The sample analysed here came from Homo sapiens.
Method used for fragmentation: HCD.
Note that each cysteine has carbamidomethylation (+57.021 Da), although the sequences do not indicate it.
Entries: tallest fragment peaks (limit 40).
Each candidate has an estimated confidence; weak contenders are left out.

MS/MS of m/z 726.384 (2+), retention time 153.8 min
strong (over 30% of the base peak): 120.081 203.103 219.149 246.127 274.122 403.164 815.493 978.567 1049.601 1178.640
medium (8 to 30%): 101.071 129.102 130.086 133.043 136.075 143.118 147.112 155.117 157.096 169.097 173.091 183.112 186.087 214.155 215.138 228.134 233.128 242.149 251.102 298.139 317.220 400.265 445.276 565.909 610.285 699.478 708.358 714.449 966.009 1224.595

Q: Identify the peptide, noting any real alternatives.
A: CLEAYTGIVQGLK (0.99)

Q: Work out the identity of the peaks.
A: 246.127 = a2, 403.164 = b3, 274.122 = b2, 978.567 = y9, 1049.601 = y10, 815.493 = y8, 1178.640 = y11, 129.102 = y1-H2O, 147.112 = y1, 136.075 = imm. Y, 714.449 = y7, 228.134 = int(VQ), 133.043 = a1, 445.276 = y4, 186.087 = int(QG), 317.220 = y3, 101.071 = imm. Q, 130.086 = y1-NH3

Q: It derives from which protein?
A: Importin subunit beta-1 (KPNB1, Q14974), residues 765 to 777.

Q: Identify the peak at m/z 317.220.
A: The signal at m/z 317.220 is annotated y3: the last 3 residues (GLK), charge 1+.

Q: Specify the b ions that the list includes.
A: b2 and b3.

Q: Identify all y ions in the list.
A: y1, y3, y4, y7, y8, y9, y10 and y11.